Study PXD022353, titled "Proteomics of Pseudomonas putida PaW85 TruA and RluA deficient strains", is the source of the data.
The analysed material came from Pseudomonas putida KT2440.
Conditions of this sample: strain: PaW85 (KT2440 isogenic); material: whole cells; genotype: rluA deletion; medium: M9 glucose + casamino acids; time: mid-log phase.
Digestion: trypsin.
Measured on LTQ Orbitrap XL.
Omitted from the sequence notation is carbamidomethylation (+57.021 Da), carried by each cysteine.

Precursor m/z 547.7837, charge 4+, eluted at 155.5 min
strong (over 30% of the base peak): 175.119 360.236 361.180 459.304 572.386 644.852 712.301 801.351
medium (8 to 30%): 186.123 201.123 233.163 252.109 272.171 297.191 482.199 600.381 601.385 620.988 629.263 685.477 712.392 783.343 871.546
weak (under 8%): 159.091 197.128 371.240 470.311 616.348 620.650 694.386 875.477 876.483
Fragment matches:
360.236 y3 +GRK
459.304 y4 +V
572.386 y5 +L
685.477 y6 +I
871.546 y7 +W
616.348 y11++
644.852 y12++ +G
694.386 y13++ +V
252.109 b2 +NH
482.199 b4 +TE
629.263 b5 +F
801.351 b7 +TA
712.301 b6-H2O
783.343 b7-H2O
159.091 imm(W)
Candidate: NHTEFTAVGSTGDWILVGRK
Certainty: secure
Mods: none
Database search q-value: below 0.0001
Protein: SH3b domain-containing protein (PP_1245, Q88NG4)
Species: Pseudomonas putida
Measured neutral mass: 2187.106 Da